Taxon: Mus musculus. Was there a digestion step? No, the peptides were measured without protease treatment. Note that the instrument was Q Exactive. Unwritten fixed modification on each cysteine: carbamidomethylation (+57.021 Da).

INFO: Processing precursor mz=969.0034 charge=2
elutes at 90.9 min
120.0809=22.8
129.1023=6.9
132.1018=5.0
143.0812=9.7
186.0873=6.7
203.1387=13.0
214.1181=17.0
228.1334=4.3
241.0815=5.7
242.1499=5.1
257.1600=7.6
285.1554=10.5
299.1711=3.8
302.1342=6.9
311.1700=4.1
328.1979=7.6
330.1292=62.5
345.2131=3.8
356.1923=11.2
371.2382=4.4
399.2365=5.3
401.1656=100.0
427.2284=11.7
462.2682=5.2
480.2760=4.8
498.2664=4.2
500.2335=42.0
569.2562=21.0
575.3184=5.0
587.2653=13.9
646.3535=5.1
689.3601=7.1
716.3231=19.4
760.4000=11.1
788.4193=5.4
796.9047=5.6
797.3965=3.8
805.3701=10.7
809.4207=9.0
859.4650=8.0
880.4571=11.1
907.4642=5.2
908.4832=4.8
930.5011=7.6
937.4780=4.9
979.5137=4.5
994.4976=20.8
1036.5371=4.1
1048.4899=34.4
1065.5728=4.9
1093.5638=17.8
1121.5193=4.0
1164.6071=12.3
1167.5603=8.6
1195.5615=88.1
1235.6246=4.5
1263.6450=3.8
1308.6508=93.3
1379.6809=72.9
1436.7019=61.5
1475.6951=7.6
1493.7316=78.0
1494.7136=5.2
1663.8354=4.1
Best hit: [Acetyl]-TDAAVSFAKDFLAGGVAAAI (firm, 99%)
Modifications: acetylation on the N-terminus | Molecular formula: C88H137N21O28 | Monoisotopic mass: 1935.9942 Da | Error: -1.0 ppm | Matched intensity: 77% | Backbone bonds with an ion: 15 of 19 | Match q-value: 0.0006 | From protein: ADP/ATP translocase 2 (Slc25a5, P51881) | Organism: Mus musculus
Peak annotations: 132.1018 (y1); 203.1387 (y2); 345.2131 (y4); 330.1292 (b3); 401.1656 (b4); 500.2335 (b5); 587.2653 (b6); 805.3701 (b8); 1048.4899 (b10); 1195.5615 (b11); 1308.6508 (b12); 1379.6809 (b13); 1436.7019 (b14); 1493.7316 (b15); 796.9047 (b16++); 1663.8354 (b17); 241.0815 (b2-H2O); 569.2562 (b6-H2O); 716.3231 (b7-H2O); 302.1342 (a3); 1167.5603 (a11); 143.0812 (AA internal); 186.0873 (AGG internal); 214.1181 (GGV internal); 228.1334 (GVA internal); 242.1499 (AAV internal); 285.1554 (AGGV internal); 299.1711 (LAGG internal); 120.0809 (immonium F)